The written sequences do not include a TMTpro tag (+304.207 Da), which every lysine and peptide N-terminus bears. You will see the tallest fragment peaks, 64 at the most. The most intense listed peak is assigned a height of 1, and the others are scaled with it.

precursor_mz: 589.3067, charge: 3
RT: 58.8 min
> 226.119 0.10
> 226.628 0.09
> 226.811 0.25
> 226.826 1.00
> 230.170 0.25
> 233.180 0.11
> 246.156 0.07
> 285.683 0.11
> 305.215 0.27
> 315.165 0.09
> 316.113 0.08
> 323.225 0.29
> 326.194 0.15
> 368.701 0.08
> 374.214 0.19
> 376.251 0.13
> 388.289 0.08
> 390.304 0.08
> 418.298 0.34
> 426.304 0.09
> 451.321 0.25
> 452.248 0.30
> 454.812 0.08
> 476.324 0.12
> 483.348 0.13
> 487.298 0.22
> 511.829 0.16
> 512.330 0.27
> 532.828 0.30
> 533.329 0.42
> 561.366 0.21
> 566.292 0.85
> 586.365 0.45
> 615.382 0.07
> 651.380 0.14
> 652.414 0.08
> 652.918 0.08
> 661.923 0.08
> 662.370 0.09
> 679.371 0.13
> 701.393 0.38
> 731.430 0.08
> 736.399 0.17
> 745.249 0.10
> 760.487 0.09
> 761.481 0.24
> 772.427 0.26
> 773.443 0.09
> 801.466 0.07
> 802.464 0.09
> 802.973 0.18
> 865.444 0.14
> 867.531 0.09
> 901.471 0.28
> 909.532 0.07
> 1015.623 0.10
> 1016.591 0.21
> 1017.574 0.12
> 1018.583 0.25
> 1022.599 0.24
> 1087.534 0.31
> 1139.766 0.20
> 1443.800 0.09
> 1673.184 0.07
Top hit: M(+15.99)NLGEEADVLQAR
Probability: 0.99
Calculated monoisotopic mass: 1764.9001 Da
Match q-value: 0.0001
Protein match: Putative outer membrane protein (Bd3059, Q6MIT9)
Organism: Bdellovibrio bacteriovorus
Observed mass: 1764.898 Da
Order taken from the database: A12-R13
Peak annotations: y2 at 246.16 | whole tag at 305.22 | int(GEE) at 316.11 | y3 at 374.21 | b1 at 452.25 | y4 at 487.30 | b2 at 566.29 | y5 at 586.37 | a3 at 651.38 | b3 at 679.37 | y6 at 701.39 | b4 at 736.40 | y7 at 772.43 | b5 at 865.44 | y8 at 901.47 | y10 at 1087.53

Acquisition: The sample is from Bdellovibrio bacteriovorus HD100. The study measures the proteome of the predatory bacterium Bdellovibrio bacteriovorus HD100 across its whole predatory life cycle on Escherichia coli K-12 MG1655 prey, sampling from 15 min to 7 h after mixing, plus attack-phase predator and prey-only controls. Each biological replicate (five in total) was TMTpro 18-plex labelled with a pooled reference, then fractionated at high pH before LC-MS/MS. Conditions of this sample: strain: HD100 and K-12 MG1655; material: cell pellet; genotype: wild type; medium: Ca/HEPES buffer. Protein cleavage by trypsin. Mass spectrometer used: Orbitrap Fusion Lumos.